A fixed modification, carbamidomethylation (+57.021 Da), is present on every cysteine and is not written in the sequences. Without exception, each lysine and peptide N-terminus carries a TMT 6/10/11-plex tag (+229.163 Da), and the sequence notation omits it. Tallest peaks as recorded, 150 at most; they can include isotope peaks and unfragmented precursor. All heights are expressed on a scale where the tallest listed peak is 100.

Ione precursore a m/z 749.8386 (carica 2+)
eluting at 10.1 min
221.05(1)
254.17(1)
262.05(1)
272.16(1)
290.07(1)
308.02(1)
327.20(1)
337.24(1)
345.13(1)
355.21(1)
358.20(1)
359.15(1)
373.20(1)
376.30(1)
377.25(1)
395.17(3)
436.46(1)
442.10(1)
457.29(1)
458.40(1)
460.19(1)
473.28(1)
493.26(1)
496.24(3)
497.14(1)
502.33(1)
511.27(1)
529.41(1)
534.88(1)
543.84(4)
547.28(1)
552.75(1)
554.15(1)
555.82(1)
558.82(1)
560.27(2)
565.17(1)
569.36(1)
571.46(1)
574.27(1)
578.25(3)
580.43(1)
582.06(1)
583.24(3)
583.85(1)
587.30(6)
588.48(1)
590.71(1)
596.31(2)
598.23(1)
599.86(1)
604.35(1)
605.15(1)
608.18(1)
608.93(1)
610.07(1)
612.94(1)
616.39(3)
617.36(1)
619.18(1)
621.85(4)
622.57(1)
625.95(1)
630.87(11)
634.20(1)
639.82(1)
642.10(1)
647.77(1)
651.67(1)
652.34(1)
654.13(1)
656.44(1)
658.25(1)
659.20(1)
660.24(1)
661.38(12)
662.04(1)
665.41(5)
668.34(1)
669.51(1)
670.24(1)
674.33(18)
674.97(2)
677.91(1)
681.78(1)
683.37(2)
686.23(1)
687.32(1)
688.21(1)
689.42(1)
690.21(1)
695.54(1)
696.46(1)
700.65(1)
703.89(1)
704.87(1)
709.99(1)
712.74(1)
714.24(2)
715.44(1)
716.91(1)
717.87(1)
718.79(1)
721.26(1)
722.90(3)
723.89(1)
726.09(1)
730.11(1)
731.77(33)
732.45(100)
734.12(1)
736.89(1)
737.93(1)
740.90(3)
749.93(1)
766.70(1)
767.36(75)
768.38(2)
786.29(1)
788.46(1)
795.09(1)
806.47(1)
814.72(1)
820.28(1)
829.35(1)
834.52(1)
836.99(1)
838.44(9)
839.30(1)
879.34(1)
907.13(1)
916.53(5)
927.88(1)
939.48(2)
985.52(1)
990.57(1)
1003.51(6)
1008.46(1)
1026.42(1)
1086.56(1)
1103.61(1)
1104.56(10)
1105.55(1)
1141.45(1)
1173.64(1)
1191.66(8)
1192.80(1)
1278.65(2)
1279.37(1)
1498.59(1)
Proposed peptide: QDSTAPSSTSSSD [0.99]
Chemical formula: C55[13C]4H96N15[15N]O29 | Mass error: -0.5 ppm | Explained intensity: 62% | Cleavages seen: 8 of 12 | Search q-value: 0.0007 | Source protein: Na(+)/H(+) exchange regulatory cofactor NHE-RF1 (NHERF1, O14745) | Taxon: Homo sapiens | Precursor neutral mass: 1497.663 Da | Stretches of unproven order: Q1-S3, P6-S7, S12-D13
Marked peaks:
395.17  y4
496.24  y5
497.14  y5 13C
583.24  y6
661.38  b4
732.45  b5
740.90  p-H2O^2+
767.36  y8
768.38  y8 13C
838.44  y9
839.30  y9 13C
916.53  b7
939.48  y10
1003.51  b8
1104.56  b9
1105.55  b9 13C
1191.66  b10
1192.80  b10 13C
1278.65  b11

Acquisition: In terms of species, the sample is from Homo sapiens. Sample conditions: run type: fraction series; strain: Jurkat; material: cells; health: T-cell acute lymphoblastic leukemia cell line; time: 4 hours; tmt channels: vehicle (DMSO) x3, ALV1 1 µM, ALV2 1 µM; fraction: 15. Protein digestion was performed with trypsin. Setup: Orbitrap Fusion Lumos, CID. Fragments were measured at unit resolution, so match them within 0.5 m/z.